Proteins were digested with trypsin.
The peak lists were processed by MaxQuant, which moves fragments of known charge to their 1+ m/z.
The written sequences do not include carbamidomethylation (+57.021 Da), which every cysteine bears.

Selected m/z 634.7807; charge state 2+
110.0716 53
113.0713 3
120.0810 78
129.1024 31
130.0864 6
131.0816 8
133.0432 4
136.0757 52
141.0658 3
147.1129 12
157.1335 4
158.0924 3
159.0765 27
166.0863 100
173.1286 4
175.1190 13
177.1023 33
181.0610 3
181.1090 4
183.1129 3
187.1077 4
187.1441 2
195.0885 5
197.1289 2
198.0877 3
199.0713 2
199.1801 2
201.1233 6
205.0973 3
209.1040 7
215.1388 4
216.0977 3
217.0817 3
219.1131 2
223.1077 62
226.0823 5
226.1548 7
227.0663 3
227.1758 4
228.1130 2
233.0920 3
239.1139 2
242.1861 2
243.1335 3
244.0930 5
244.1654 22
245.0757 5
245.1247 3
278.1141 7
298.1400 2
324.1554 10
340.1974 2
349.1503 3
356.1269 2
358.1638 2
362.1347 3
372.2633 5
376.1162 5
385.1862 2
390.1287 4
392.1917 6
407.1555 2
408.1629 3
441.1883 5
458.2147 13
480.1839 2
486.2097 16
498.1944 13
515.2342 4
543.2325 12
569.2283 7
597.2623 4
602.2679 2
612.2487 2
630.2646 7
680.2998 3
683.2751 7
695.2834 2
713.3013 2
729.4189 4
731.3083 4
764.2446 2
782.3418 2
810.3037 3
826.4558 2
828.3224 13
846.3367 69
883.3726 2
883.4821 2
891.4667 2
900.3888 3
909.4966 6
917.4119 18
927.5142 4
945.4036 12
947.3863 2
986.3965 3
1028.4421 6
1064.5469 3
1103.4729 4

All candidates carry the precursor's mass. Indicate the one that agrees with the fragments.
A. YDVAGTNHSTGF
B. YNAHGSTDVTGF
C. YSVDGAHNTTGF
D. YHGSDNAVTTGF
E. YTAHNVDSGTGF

Selected: B, YNAHGSTDVTGF. In terms of matched b and y ions, the counts are 5 for A, 12 for B, 5 for C, 5 for D and 5 for E.

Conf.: 0.99
Annotated peaks:
mz,ion
110.0716,immonium H
120.0810,immonium F
131.0816,TG-CO internal
136.0757,immonium Y
141.0658,TG-H2O internal
159.0765,TG internal
166.0863,y1
173.1286,VT-CO internal
181.1090,AH-CO internal
183.1129,VT-H2O internal
195.0885,HG internal
199.0713,TD-H2O internal
201.1233,VT internal
205.0973,y2-H2O
209.1040,AH internal
217.0817,TD internal
223.1077,y2
278.1141,b2
324.1554,y3
349.1503,b3
458.2147,a4
486.2097,b4
515.2342,a5
543.2325,b5
602.2679,a6
612.2487,b6-H2O
630.2646,b6
713.3013,b7-H2O
731.3083,b7
828.3224,b8-H2O
846.3367,b8
917.4119,a9
945.4036,b9
1028.4421,b10-H2O
1103.4729,b11